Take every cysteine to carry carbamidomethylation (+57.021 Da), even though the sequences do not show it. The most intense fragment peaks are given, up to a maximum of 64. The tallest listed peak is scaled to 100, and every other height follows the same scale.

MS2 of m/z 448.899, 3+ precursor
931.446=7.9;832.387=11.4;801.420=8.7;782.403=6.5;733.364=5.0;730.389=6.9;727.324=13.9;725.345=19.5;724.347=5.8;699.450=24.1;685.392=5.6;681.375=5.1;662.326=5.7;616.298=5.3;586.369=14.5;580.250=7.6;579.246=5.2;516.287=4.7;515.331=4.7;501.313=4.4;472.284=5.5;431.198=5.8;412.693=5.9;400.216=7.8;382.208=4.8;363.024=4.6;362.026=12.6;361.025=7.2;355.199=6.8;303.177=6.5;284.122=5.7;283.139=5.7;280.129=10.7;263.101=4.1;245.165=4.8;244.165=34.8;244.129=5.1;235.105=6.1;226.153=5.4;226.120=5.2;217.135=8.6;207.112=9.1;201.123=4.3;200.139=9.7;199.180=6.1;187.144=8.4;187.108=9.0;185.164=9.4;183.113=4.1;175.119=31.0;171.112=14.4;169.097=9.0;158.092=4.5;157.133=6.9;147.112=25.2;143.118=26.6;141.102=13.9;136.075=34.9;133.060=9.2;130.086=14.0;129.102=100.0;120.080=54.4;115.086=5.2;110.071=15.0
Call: IGDKVMNDVEPK
Match confidence: near certain, 99%
Other possibilities: none in contention
Elemental formula: C57H97N15O20S
Share of listed intensity explained: 37%
Bonds covered: 8 of 11
Precursor neutral mass: 1343.675 Da
Fragment assignments: 129.102 (y1-H2O), 244.165 (y2), 143.118 (a2), 147.112 (y1), 171.112 (b2), 130.086 (y1-NH3), 832.387 (y7), 187.108 (y3^2), 931.446 (y8), 400.216 (int. GDKV), 355.199 (y3-H2O), 472.284 (y4), 226.153 (y2-H2O), 616.298 (y11^2), 245.165 (y2 iso1)

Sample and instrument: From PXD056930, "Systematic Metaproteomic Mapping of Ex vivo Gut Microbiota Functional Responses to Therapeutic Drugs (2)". Sample details: organism: human gut metagenome; material: feces (ex vivo cultured gut microbiota). Digestion was done with trypsin. The fragmentation method was HCD, and the measurements were made on Orbitrap Exploris 480.